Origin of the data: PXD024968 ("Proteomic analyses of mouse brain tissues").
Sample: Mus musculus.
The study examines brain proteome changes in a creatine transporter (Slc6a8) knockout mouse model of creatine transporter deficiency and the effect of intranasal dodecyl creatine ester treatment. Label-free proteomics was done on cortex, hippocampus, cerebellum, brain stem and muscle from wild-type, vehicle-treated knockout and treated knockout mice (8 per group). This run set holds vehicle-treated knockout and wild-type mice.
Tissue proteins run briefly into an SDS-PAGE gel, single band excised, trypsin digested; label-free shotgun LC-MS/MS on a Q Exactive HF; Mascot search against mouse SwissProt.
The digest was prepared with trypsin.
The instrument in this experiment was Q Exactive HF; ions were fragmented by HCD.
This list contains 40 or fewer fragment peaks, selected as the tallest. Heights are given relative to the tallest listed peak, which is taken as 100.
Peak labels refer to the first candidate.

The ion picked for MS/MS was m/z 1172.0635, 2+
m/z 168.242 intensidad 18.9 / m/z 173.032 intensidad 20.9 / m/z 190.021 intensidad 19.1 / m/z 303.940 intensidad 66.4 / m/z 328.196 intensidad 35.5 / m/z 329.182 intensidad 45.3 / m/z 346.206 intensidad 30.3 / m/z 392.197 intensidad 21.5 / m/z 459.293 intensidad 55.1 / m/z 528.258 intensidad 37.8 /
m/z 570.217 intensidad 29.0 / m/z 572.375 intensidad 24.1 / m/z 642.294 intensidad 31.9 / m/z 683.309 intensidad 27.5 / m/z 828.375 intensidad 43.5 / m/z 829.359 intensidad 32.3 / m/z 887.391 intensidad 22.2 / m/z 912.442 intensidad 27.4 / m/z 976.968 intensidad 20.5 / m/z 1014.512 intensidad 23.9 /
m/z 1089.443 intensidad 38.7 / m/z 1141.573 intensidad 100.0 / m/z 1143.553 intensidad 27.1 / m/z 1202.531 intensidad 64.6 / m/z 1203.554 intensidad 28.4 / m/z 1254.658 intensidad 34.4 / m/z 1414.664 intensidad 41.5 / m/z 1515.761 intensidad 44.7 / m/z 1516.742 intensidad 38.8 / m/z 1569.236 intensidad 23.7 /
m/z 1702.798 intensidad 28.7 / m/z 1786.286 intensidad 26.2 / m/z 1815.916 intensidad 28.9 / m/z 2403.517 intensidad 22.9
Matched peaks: 328.196 [y3-H2O] | 329.182 [y3-NH3] | 346.206 [y3] | 459.293 [y4] | 528.258 [b4] | 572.375 [y5] | 642.294 [b5] | 828.375 [b6] | 976.968 [y16 2+] | 1089.443 [b8] | 1141.573 [y10] | 1202.531 [b9] | 1254.658 [y11] | 1414.664 [y12] | 1515.761 [y13]
Proposed peptide: NYLHNWTC(cam)LPDQNDIIQAK
Confidence in the match: 99%
Calculated monoisotopic mass: 2342.1114 Da | Backbone bonds with an ion: 10 of 18 | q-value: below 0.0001 | Source protein: Nebulin (Neb, A0A571BF58) | Residues: 4079-4097 | Species: Mus musculus | Precursor neutral mass: 2342.112 Da